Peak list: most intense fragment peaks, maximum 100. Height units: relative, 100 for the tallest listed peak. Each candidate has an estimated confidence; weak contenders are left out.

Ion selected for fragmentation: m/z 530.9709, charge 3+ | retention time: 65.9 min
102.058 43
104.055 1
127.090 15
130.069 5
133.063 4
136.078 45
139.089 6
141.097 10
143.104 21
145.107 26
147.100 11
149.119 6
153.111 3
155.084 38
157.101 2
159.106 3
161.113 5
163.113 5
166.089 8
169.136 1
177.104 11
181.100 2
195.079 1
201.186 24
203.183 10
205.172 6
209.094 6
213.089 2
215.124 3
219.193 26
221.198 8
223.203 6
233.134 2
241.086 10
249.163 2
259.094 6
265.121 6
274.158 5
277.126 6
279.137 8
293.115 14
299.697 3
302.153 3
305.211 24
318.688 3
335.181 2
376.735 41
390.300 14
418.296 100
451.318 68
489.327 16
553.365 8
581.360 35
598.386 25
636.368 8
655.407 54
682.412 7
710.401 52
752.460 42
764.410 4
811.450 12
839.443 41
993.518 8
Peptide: (itraq8)-IYEEPGFK(itraq8)
Conf.: 0.99
Modifications: an iTRAQ 8-plex tag on the N-terminus and an iTRAQ 8-plex tag on K8
Formula: C61[13C]14H115N15[15N]2O20
Precursor mass error: -0.4 ppm
Share of listed intensity explained: 56%
Bonds covered: 7 of 7
Protein: 2,3-bisphosphoglycerate-independent phosphoglycerate mutase (LLUT_LOCUS30531, A0AAV1Y667)
Protein positions: 115-122
Order not fixed by the main ion series: none
Fragment matches: int. EE at 259.09, int. YE at 293.12, y2^2 at 299.70, intact tag at 305.21, y4^2 at 376.74, a1 at 390.30, b1 at 418.30, y1 at 451.32, a2 at 553.37, b2 at 581.36, y2 at 598.39, y3 at 655.41, a3 at 682.41, b3 at 710.40, y4 at 752.46, a4 at 811.45, b4 at 839.44, b6 at 993.52

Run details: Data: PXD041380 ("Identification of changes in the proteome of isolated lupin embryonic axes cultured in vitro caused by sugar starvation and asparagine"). The study's record names Lupinus albus and Lupinus mutabilis. Sample conditions: material: embryonic axes; time: 96 h in vitro culture; medium: Heller medium. Enzyme used for proteolysis: trypsin. Spectra were acquired on Q Exactive.